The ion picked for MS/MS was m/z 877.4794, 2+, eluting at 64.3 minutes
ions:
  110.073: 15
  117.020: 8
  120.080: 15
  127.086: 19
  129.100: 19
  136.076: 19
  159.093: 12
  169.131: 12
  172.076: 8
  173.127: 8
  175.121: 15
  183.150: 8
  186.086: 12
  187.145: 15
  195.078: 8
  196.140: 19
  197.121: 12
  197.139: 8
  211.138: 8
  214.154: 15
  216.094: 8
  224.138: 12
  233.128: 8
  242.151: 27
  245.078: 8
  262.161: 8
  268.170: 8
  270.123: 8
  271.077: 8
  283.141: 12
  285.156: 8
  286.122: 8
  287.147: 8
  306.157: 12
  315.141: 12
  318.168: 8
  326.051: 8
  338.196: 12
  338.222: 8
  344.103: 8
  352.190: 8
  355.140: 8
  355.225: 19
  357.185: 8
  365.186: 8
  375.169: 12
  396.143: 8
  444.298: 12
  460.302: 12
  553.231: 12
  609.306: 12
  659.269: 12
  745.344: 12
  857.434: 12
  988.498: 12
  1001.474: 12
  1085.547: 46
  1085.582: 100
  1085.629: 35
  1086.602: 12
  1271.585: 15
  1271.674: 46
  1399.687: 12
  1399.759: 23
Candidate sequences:
1. QLLQWPIEEVETLR	90%
Modifications: none | Formula: C80H128N20O24 | Monoisotopic mass: 1752.9410 Da | Matched intensity: 26% | Bonds covered: 4 of 13 | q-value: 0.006 | Observed mass: 1752.944 Da | Stretches of unproven order: Q1-L2, L3-Q4, P6-L13
Marked peaks: imm(W) = 159.093, y1 = 175.121, a2 = 214.154, b2-H2O = 224.138, b2 = 242.151, y7-H2O = 857.434, y9 = 1085.582, y10 = 1271.674

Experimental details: Sample source (organism): Cannabis sativa. Experimental condition: material: hypocotyl; treatment: cadmium + silicon. Digestion was done with trypsin. Run on TripleTOF 6600, fragmented with CID.